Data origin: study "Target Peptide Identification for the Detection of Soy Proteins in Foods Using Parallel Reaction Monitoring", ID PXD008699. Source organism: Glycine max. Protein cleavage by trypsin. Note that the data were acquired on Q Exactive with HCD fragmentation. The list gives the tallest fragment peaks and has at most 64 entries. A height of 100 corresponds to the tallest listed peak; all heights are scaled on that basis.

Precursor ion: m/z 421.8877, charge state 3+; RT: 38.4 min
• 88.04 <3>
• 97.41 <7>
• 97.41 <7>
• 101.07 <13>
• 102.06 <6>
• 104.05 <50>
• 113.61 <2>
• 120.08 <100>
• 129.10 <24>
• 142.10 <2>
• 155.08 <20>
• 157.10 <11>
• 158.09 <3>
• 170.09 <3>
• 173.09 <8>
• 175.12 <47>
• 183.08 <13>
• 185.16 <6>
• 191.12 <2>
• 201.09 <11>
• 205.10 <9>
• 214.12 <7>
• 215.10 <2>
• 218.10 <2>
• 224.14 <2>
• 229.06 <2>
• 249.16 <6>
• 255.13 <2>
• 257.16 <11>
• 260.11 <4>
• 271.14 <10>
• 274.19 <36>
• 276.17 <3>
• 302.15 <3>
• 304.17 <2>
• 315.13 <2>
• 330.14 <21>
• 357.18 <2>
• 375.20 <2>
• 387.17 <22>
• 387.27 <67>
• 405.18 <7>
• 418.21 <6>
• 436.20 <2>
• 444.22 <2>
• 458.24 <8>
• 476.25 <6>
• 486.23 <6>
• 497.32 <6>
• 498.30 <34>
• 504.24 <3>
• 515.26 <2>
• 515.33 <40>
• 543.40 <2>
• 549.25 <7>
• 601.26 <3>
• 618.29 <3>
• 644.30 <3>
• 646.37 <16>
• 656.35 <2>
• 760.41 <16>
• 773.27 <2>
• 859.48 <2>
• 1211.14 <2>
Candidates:
  EAFGVNMQIVR [99%]
Mods: none; Molecular formula: C55H90N16O16S; Precursor mass error: -2.3 ppm; From protein: Glycinin G2 (GY2, P04405); Observed mass: 1262.641 Da; Order not shown by the fragments: E1-A2, F3-G4
Fragment assignments: 175.12: y1, 274.19: y2, 387.27: y3, 515.33: y4, 646.37: y5, 760.41: y6, 859.48: y7, 201.09: b2, 405.18: b4, 504.24: b5, 618.29: b6, 158.09: y1-NH3, 257.16: y2-NH3, 497.32: y4-H2O, 498.30: y4-NH3, 183.08: b2-H2O, 330.14: b3-H2O, 387.17: b4-H2O, 486.23: b5-H2O, 601.26: b6-NH3, 102.06: a1, 173.09: a2, 476.25: a5, 129.10: internal GV-CO, 157.10: internal GV, 205.10: internal FG, 214.12: internal VN, 260.11: internal MQ, 271.14: internal GVN, 304.17: internal FGV, 375.20: internal AFGV, 418.21: internal FGVN, 101.07: imm(Q), 104.05: imm(M), 120.08: imm(F)